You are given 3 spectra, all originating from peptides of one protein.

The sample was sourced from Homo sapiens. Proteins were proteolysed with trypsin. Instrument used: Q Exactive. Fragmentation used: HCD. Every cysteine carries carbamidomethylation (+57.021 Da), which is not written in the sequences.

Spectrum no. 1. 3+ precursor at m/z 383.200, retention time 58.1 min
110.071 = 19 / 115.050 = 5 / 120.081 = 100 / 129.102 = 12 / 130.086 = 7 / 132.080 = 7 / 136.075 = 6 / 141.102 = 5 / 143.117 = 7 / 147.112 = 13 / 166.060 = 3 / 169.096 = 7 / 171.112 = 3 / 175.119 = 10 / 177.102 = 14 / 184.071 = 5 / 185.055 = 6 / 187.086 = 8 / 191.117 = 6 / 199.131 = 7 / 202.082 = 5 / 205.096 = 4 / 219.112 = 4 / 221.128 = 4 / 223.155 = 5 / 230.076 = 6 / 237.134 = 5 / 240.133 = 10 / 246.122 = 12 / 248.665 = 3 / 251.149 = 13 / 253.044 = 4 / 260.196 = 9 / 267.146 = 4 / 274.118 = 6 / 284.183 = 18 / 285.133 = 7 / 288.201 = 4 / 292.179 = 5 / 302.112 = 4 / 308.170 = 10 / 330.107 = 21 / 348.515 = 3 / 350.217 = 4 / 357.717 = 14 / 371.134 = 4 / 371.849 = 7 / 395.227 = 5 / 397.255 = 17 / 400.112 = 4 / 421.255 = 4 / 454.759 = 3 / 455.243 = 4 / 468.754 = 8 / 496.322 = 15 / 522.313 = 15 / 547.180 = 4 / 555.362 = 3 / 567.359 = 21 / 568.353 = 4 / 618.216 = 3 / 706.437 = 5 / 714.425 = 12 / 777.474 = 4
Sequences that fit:
* NDGFFAVHLK [0.99]
Fragment ions: 110.071 H immonium | 120.081 F immonium | 129.102 y1-H2O | 130.086 y1-NH3 | 143.117 internal-AV-CO | 147.112 y1 | 171.112 internal-AV | 177.102 internal-GF-CO | 191.117 internal-FA-CO | 199.131 y3^2 | 202.082 a2 | 205.096 internal-GF | 219.112 internal-FA | 223.155 internal-HL-CO | 230.076 b2 | 237.134 internal-VH | 248.665 y4^2 | 251.149 internal-HL | 260.196 y2 | 284.183 y5^2 | 308.170 internal-AVH | 350.217 internal-VHL | 357.717 y6^2 | 397.255 y3 | 421.255 internal-AVHL | 496.322 y4 | 567.359 y5 | 714.425 y6

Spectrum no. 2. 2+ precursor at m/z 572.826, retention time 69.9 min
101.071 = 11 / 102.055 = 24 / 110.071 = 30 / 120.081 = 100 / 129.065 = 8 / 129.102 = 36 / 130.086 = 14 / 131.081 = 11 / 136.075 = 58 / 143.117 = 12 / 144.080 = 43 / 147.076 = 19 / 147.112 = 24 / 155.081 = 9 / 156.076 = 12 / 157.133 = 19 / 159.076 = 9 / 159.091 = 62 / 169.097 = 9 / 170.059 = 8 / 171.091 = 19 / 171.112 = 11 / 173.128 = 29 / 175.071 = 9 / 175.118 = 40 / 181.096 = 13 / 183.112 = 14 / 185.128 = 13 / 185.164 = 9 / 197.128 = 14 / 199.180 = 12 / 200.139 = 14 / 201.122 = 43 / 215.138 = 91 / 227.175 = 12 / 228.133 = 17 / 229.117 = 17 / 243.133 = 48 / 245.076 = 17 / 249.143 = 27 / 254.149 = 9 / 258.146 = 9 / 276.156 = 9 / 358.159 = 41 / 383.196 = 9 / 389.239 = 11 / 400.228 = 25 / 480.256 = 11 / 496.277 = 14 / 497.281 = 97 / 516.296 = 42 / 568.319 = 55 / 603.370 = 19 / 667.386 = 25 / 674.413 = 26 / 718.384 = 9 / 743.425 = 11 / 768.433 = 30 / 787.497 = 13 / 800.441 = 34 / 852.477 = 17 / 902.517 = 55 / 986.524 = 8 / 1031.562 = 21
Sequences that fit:
* LEDLATLIQ(+0.98)K [0.99]
Fragment ions: 102.055 E immonium | 129.102 y1-H2O | 130.086 y1-NH3 | 147.112 y1 | 215.138 a2 | 243.133 b2 | 258.146 y2-H2O | 276.156 y2 | 358.159 b3 | 389.239 y3 | 603.370 y5 | 674.413 y6 | 787.497 y7 | 902.517 y8 | 1031.562 y9

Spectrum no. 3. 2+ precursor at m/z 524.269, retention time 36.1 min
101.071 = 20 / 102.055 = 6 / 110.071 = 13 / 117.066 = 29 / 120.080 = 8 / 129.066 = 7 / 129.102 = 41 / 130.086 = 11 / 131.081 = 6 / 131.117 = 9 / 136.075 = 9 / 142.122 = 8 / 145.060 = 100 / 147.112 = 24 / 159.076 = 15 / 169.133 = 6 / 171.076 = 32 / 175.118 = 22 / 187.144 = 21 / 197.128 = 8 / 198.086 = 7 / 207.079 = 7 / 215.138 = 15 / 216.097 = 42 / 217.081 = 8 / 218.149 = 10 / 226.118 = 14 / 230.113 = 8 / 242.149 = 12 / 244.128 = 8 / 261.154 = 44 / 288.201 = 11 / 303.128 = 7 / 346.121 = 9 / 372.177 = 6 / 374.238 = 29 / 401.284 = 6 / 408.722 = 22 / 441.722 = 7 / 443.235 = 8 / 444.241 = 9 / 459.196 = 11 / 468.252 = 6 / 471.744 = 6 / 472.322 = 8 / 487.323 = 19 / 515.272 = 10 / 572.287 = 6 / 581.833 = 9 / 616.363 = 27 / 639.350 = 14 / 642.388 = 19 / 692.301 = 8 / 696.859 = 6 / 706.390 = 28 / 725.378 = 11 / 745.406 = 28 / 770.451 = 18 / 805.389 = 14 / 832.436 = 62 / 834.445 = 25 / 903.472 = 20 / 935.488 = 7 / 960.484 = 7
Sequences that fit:
* SGASEELLNK [0.99]
Fragment ions: 101.071 internal-GA-CO | 102.055 E immonium | 117.066 a2 | 129.066 internal-GA | 129.102 y1-H2O | 130.086 y1-NH3 | 131.081 internal-AS-CO | 145.060 b2 | 147.112 y1 | 159.076 internal-AS | 198.086 b3-H2O | 216.097 b3 | 217.081 internal-SE | 244.128 y2-NH3 | 261.154 y2 | 303.128 b4 | 346.121 internal-SEE | 372.177 internal-EEL | 374.238 y3 | 443.235 y8-H2O^2 | 471.744 y9-H2O^2 | 487.323 y4 | 616.363 y5 | 745.406 y6 | 832.436 y7 | 903.472 y8

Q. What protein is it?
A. Unconventional myosin-Ib (MYO1B, O43795).

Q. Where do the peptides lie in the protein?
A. SGASEELLNK (213-222), LEDLATLIQK (704-713), NDGFFAVHLK (1043-1052).

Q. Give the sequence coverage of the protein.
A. 30 of its 1136 residues (3%).